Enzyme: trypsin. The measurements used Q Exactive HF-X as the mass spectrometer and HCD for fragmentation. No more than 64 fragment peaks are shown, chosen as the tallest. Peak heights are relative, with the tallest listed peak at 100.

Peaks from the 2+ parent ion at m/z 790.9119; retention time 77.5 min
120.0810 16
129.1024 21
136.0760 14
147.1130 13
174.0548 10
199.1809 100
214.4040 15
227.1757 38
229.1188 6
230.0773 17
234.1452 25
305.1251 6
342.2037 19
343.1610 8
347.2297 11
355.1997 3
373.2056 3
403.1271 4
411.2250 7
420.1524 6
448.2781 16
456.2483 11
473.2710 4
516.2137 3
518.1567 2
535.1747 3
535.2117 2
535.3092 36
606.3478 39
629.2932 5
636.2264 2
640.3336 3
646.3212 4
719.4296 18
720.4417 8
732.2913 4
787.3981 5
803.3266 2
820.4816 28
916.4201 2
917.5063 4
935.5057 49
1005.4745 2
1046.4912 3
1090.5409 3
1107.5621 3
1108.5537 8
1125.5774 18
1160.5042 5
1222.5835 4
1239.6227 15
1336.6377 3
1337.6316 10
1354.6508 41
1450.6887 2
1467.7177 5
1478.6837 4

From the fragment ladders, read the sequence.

The precursor's neutral mass is 1579.809 Da, given m/z 790.9119 and charge 2+.

y series, read from the C-terminus, beginning at water plus a proton (19.018):
y1 147.1130: +128.0952 = K
y2 234.1452: +87.0322 = S
y3 347.2297: +113.0845 = L/I
y4 448.2781: +101.0484 = T
y5 535.3092: +87.0311 = S
y6 606.3478: +71.0386 = A
y7 719.4296: +113.0818 = L/I
y8 820.4816: +101.0520 = T
y9 935.5057: +115.0241 = D
y10 1125.5774: +190.0717 = W(+3.99)
y11 1239.6227: +114.0453 = N
y12 1354.6508: +115.0281 = D
What remains between the final y ion and the whole peptide (MH+)? 226.17 = a gap consistent with L/I + L/I

Here is the b series, read from the N-terminus and starting from a proton (1.007):
b2 227.1757: +226.1684 = a gap consistent with L/I + L/I
b3 342.2037: +115.0280 = D
b4 456.2483: +114.0446 = N
b5 646.3212: +190.0729 = W(+3.99)

That gives [226.1684 Da]DNW(+3.99)DTLASTLSK; these steps do not settle the rest. Read L as L or I.

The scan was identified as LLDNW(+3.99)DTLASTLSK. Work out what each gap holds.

Gap 226.1684 -> LL (226.168)
Whole peptide: calculated 1579.809 Da, measured 1579.809.

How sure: 0.90
Assignments: 147.1130: y1, 234.1452: y2, 347.2297: y3, 448.2781: y4, 535.3092: y5, 606.3478: y6, 719.4296: y7, 820.4816: y8, 935.5057: y9, 1125.5774: y10, 1239.6227: y11, 1354.6508: y12, 227.1757: b2, 342.2037: b3, 456.2483: b4, 646.3212: b5, 129.1024: y1-18, 1107.5621: y10-18, 1108.5537: y10-17, 1336.6377: y12-18, 1337.6316: y12-17, 629.2932: b5-17, 199.1809: a2, 229.1188: int. LD, 230.0773: int. DN, 305.1251: int. NW(+3.99), 343.1610: int. LDN, 373.2056: int. TLAS, 420.1524: int. DNW(+3.99)